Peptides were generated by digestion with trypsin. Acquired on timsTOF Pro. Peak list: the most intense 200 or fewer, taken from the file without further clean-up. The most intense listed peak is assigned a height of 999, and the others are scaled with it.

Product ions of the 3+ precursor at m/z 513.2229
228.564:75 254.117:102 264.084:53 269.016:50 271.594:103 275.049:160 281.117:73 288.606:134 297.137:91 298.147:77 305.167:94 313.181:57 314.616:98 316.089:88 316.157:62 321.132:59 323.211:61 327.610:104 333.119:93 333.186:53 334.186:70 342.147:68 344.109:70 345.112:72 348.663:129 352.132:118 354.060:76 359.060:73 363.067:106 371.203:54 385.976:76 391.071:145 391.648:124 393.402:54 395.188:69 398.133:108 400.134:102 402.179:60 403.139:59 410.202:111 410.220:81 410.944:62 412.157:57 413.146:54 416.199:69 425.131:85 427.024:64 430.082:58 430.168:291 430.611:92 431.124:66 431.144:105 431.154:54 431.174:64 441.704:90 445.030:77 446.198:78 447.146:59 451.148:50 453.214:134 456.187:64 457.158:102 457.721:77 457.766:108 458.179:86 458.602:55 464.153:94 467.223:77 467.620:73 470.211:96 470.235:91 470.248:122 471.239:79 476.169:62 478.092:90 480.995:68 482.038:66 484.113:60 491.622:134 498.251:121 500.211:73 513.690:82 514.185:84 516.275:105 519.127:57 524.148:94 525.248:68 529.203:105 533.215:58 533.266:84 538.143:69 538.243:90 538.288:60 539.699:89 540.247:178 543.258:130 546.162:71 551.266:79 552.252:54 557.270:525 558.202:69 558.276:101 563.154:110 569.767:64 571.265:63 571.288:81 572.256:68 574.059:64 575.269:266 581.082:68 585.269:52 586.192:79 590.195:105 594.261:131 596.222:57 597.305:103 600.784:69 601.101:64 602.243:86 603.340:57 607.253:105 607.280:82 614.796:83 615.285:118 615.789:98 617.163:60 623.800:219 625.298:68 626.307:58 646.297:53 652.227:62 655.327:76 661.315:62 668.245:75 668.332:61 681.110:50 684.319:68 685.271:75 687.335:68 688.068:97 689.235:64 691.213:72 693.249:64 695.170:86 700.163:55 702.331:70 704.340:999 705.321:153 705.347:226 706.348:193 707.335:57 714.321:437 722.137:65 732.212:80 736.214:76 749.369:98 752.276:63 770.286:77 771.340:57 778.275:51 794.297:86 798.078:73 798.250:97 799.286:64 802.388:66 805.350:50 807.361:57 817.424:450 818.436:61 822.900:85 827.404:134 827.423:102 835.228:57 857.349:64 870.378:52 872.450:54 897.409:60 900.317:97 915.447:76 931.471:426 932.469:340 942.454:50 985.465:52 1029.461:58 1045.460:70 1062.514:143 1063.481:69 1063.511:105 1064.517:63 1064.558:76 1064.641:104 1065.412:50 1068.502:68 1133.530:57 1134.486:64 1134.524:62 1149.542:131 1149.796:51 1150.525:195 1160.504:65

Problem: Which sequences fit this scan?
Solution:
1. MC[+57.0215]PSMNLFSHGTR: very high

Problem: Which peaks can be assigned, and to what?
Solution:
  704.340 y6
  557.270 y5
  817.424 y7
  931.471 y8
  932.469 y8 iso1
  575.269 y10^2
  705.347 y6 iso1
  623.800 y11^2
  706.348 y6 iso2
  540.247 y5-NH3
  1062.514 y9
  453.214 y4-NH3
  1149.542 y10
  543.258 int(PSMNL)
  470.248 y4
  615.285 y11-NH3^2
  1063.511 y9 iso1
  558.276 y5 iso1
  615.789 y11-NH3^2 iso1
  333.119 int(SMN)
  614.796 y11-H2O^2
  457.721 y8-NH3^2
  1064.517 y9 iso2
  316.157 y3-NH3
  476.169 b4
  264.084 a2
  333.186 y3

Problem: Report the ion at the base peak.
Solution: Assignment for m/z 704.340: y6, i.e. the last 6 residues (FSHGTR), charge 1+.

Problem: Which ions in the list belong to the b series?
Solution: b4.

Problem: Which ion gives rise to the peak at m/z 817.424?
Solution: You are looking at y7 at m/z 817.424, which corresponds to the last 7 residues (LFSHGTR), charge 1+.